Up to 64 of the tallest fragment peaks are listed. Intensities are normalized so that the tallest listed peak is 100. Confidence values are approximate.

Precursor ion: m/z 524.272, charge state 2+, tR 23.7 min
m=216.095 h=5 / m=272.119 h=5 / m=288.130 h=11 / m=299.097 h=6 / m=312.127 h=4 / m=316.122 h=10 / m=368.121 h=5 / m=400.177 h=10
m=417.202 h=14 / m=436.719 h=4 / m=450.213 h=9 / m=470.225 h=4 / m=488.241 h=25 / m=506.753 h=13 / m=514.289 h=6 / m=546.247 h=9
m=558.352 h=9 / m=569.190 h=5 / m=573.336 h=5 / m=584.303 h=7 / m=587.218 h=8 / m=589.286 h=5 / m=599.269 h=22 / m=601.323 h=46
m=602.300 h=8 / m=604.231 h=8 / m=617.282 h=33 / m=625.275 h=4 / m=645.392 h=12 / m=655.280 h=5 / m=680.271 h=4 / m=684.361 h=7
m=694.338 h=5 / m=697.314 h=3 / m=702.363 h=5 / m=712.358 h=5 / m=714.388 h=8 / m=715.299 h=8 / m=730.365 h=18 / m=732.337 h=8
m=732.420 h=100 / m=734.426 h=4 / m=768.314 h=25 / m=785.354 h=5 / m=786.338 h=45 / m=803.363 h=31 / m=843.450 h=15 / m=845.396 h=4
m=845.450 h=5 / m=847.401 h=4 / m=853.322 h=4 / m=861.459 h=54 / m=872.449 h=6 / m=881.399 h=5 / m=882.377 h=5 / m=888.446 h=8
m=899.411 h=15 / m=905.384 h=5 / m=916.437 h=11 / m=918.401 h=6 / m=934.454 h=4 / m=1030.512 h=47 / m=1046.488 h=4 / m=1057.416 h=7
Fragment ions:
558.352	y5
645.392	y6
732.420	y7
861.459	y8
316.122	b2
604.231	b5
732.337	b6
803.363	b7
916.437	b8
714.388	y7-18
843.450	y8-18
587.218	b5-17
715.299	b6-17
785.354	b7-18
786.338	b7-17
899.411	b8-17
450.213	b8-17^2
288.130	a2
888.446	a8
417.202	int(SSNK)
Interpretation: WESSNKALL
Match confidence: 99%
Bonds covered: 8 of 8
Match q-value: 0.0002
Observed mass: 1046.529 Da
Residues the ladder does not order: none

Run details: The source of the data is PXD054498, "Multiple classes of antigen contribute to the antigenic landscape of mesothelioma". The sample was obtained from Homo sapiens. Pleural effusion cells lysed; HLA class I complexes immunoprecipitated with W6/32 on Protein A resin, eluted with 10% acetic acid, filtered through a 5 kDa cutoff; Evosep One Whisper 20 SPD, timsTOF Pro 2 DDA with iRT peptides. Recorded for this sample: material: pleural effusion cells; clinical group: epithelioid malignant pleural mesothelioma; extract: HLA class I peptides (W6/32 immunoprecipitation). Keep in mind that nobody digested this sample with a protease before measuring it. The instrument in this experiment was Bruker Daltonics timsTOF series.